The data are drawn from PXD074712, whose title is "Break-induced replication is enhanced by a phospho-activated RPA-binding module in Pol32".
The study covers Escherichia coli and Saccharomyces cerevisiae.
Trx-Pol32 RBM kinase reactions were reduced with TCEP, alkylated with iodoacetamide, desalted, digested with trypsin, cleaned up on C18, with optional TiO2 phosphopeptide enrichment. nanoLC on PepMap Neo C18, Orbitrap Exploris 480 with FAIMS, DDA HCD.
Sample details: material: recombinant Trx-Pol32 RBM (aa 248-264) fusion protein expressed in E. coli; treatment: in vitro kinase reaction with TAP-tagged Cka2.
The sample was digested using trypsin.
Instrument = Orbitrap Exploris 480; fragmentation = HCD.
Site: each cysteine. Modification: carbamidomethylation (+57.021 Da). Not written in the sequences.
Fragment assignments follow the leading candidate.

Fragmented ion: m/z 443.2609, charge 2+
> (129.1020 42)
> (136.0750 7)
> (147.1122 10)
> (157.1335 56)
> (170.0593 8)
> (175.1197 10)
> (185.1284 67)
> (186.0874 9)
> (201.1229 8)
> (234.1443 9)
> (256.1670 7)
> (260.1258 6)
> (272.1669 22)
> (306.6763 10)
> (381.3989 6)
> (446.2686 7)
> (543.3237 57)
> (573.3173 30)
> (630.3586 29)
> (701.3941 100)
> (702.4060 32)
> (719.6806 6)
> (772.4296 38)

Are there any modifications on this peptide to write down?
No.

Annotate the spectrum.
175.12 y1 +R
446.27 y4 +TVA
543.32 y5 +P
272.17 y5(2+)
630.36 y6 +S
701.39 y7 +A
772.43 y8 +A
185.13 b2 +LA
256.17 b3 +A
306.68 y6-18(2+)
157.13 a2
201.12 int TV

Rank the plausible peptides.
LAASPTVAR - 0.99

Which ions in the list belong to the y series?
y1, y4, y5, y6, y7 and y8.

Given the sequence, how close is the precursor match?
The theoretical value, m/z 443.2613, yields a relative error of -0.8 ppm.